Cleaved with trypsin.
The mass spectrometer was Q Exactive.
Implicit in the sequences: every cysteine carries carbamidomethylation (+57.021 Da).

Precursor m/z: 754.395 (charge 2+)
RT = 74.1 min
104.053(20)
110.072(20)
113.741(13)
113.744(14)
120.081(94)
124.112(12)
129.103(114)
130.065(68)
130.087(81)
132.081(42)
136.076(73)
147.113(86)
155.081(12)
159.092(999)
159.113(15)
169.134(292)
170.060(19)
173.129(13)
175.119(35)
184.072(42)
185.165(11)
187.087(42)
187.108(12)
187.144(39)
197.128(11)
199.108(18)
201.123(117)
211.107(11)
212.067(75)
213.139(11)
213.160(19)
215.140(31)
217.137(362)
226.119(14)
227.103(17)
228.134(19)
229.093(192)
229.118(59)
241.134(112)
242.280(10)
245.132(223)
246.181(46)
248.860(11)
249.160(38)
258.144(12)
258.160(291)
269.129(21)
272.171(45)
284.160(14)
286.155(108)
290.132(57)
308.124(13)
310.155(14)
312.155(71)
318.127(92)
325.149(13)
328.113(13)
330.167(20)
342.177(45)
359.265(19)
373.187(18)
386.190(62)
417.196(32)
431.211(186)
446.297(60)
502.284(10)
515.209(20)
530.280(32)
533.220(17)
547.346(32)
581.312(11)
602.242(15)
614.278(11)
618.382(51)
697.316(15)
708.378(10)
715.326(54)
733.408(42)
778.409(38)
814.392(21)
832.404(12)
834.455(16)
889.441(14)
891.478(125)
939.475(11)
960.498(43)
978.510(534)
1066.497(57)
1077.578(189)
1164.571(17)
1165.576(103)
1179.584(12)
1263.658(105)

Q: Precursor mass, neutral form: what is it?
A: 1506.775 Da, which is the difference m/z − 1.00728 multiplied by 2.

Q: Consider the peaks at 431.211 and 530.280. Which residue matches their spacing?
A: The observed gap, 99.069, agrees with the residue mass of valine (V), 99.068.

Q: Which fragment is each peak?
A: 159.09 is immonium W, 978.51 is y10, 217.14 is a2, 258.16 is internal-WV-CO, 245.13 is b2, 1077.58 is y11, 431.21 is b3, 891.48 is y9, 201.12 is internal-SI, 129.10 is y1-H2O, 286.16 is internal-WV, 1263.66 is y12, 318.13 is internal-MW, 147.11 is y1, 130.09 is y1-NH3, 446.30 is y4, 290.13 is internal-MW-CO, 618.38 is y6, 246.18 is y2, 960.50 is y10-H2O, 733.41 is y7, 547.35 is y5, 530.28 is b4, 417.20 is internal-MWV, 104.05 is immonium M, 213.16 is internal-IV, 359.27 is y3, 373.19 is internal-WVS, 834.46 is y8, 159.11 is internal-VS-CO, 173.13 is internal-SI-CO, 187.11 is internal-VS, 185.17 is internal-IV-CO, 502.28 is a4

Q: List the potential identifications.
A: IMWVSGTDATSIVK
Conf.: 0.99